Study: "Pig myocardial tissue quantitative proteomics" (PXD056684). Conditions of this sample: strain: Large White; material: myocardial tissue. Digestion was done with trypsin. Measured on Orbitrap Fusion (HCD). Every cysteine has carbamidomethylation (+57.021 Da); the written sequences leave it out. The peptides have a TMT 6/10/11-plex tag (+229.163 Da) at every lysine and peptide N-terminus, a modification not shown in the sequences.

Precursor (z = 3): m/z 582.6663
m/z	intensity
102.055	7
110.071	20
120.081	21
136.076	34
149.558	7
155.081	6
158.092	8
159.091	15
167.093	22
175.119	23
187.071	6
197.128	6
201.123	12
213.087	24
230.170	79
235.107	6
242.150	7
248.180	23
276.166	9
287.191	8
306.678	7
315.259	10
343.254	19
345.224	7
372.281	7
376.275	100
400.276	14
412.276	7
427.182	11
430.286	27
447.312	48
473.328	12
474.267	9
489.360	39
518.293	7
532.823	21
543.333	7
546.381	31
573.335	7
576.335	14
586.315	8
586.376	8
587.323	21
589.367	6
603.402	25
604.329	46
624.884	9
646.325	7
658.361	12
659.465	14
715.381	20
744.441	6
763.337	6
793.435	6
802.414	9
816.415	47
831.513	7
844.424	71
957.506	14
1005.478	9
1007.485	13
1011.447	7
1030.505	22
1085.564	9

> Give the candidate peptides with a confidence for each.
{"AIEDADWILNK": "90%", "AIEDADWINLK": "5%"}
These differ by one swap of neighbours.

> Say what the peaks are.
m/z 102.055: imm. E
m/z 159.091: imm. W
m/z 230.170: tag ion
m/z 376.275: y1
m/z 543.333: b3
m/z 586.376: y3-17
m/z 603.402: y3
m/z 658.361: b4
m/z 844.424: b6
m/z 1030.505: b7

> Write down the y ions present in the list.
y1 and y3.

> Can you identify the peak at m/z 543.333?
m/z 543.333 = b3; the first 3 residues (AIE), charge 1+.

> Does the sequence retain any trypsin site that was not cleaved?
The peptide contains none.